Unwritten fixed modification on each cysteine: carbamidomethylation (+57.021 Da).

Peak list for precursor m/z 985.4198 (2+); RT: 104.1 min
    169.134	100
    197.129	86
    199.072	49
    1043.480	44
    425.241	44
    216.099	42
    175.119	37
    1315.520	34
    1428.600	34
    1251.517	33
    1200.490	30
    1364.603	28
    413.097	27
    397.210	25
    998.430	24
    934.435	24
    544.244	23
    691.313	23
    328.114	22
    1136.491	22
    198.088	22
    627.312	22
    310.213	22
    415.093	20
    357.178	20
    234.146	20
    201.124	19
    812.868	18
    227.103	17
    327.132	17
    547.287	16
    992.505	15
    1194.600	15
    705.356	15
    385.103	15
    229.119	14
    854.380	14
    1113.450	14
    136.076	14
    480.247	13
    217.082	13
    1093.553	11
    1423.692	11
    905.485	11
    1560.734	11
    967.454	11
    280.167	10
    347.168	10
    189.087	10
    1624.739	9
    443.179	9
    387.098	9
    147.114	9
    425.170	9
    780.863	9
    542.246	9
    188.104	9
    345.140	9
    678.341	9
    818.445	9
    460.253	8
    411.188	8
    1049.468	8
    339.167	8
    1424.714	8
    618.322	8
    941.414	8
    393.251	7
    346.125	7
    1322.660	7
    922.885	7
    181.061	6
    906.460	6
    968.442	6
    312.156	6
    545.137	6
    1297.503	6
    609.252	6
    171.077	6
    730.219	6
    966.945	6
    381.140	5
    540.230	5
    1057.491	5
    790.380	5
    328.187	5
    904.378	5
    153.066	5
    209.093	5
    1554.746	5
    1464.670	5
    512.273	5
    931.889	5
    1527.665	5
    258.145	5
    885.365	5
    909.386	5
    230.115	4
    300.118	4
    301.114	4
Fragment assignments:
  147.114 y1 +K
  234.146 y2 +S
  397.210 y3 +Y
  544.244 y4 +M[Oxidation]
  691.313 y5 +F
  854.380 y6 +Y
  941.414 y7 +S
  998.430 y8 +G
  1113.450 y9 +D
  1200.490 y10 +S
  1315.520 y11 +D
  1428.600 y12 +L
  1527.665 y13 +V
  1624.739 y14 +P
  812.868 y14 2+
  217.082 b2 +N[Deamidated]T
  346.125 b3 +E
  443.179 b4 +P
  542.246 b5 +V
  480.247 y4-CH4SO
  627.312 y5-CH4SO
  790.380 y6-CH4SO
  934.435 y8-CH4SO
  1136.491 y10-CH4SO
  1251.517 y11-CH4SO
  1297.503 y11-H2O
  1364.603 y12-CH4SO
  1560.734 y14-CH4SO
  780.863 y14-CH4SO 2+
  199.072 b2-H2O
  328.114 b3-H2O
  425.170 b4-H2O
  189.087 a2
  310.213 int(PVL)
  328.187 int(VLD)
  425.241 int(PVLD)
  512.273 int(PVLDS)
  136.076 imm Y
Proposed sequence: N[Deamidated]TEPVLDSDGSYFM[Oxidation]YSK
Match probability: 0.95
Competing matches: none
Modifications: deamidation on N1 and oxidation on M14
Monoisotopic mass: 1968.8299 Da
Precursor mass error: -2.5 ppm
Intensity explained: 45%
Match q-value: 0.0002

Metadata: Proteolysis was carried out with trypsin. Mass spectrometer Q Exactive HF, fragmentation HCD.